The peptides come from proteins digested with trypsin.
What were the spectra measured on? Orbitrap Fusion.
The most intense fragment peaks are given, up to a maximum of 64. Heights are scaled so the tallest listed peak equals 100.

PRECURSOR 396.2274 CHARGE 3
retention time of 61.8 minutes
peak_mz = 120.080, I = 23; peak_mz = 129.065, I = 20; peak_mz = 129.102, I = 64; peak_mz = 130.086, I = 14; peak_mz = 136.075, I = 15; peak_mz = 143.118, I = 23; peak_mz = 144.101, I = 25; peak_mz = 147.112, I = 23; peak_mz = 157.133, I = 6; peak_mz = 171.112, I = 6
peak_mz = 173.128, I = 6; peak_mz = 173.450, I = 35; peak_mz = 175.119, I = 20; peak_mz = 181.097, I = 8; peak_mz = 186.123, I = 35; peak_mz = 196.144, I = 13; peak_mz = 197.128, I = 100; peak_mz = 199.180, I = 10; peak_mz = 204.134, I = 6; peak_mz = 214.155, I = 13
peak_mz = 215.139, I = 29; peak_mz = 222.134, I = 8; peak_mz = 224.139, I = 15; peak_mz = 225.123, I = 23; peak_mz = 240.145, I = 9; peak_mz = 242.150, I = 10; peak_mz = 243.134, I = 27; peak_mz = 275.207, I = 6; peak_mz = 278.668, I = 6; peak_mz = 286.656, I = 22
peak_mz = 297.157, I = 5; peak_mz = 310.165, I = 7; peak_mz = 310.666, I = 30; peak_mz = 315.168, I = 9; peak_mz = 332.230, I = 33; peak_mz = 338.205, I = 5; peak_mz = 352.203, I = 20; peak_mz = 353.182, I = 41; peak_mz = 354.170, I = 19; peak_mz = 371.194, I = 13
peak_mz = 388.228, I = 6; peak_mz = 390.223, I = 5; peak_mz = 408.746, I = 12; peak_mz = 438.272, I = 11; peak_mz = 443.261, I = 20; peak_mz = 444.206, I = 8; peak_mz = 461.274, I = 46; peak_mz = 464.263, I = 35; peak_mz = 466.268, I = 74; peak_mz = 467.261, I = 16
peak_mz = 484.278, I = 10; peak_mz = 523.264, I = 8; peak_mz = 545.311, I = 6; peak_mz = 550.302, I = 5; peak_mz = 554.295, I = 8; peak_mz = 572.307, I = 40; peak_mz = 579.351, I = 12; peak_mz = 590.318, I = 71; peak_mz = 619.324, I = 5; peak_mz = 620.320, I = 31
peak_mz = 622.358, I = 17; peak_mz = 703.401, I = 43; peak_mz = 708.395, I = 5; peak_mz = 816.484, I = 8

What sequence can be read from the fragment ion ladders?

Converting the precursor at m/z 396.2274 (3+) to neutral mass gives 1185.660 Da.

y series, C-terminal end first, starting from the mass of water plus a proton (19.018):
y1 147.112: +128.094 = K
y2 275.207: +128.095 = K
y3 332.230: +57.023 = G
y4 461.274: +129.044 = E
y5 590.318: +129.044 = E
y6 703.401: +113.083 = L/I
y7 816.484: +113.083 = L/I
Last y ion to MH+: 370.18 = a stretch of undetermined residues

The b-ion series, read from the N-terminus, with a start of 1.007 (one proton):
b2 242.150: +241.143 = tentatively L/I + Q, order unknown
b3 371.194: +129.044 = E
b4 484.278: +113.084 = L/I

Result: <gap 241.143>ELLEEGKK, incomplete where a mass is shown. L is written for L/I.

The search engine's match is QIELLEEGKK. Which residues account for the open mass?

- QI: calculated 241.143, observed 241.143
Total: 1185.661 Da calculated, 1185.660 Da from the precursor.

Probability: 99%
Peak labels: b4-H2O (466.27), y5 (590.32), y1-H2O (129.10), y4 (461.27), y6 (703.40), b3-H2O (353.18), y5-H2O (572.31), y8-H2O(2+) (464.26), internal GK (186.12), y3 (332.23), internal IE-CO (215.14), internal IE (243.13), b2-NH3 (225.12), y1 (147.11), y5-H2O(2+) (286.66), y6(2+) (352.20), y4-H2O (443.26), b3-NH3 (354.17), b2-H2O (224.14), y1-NH3 (130.09), a2 (214.16), b3 (371.19), y7(2+) (408.75), b5-H2O (579.35), b2 (242.15), b4 (484.28), internal EGK (315.17), y4-H2O(2+) (222.13), y7 (816.48), y2 (275.21), b6-H2O (708.40), internal EGK-H2O (297.16), precursor-H2O(3+) (390.22)